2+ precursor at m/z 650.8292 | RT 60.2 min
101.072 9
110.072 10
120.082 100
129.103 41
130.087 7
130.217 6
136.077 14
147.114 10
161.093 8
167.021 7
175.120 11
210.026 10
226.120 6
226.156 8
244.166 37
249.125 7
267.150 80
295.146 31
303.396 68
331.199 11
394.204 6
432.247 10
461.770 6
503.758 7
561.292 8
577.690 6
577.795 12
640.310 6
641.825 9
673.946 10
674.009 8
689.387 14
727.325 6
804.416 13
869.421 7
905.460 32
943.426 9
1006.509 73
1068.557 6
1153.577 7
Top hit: FFTTDKETSPK
Reliability: very strong
PTMs: none
Molecular formula: C59H89N13O20
Theoretical neutral mass: 1299.6347 Da
Bonds covered: 10 of 10
Observed mass: 1299.644 Da
Explained peaks:
120.082,Imm-F
129.103,y1-H2O
130.087,y1-NH3
147.114,y1
226.156,y2-H2O
244.166,y2
249.125,internal-FT
267.150,a2
295.146,b2
331.199,y3
432.247,y4
503.758,y9++
561.292,y5
641.825,prec-H2O++
689.387,y6
804.416,y7
905.460,y8
1006.509,y9
1153.577,y10

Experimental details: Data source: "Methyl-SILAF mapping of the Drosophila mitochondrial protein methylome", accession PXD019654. Sample: Drosophila melanogaster. Enzyme used for proteolysis: trypsin. Precursors were fragmented using HCD.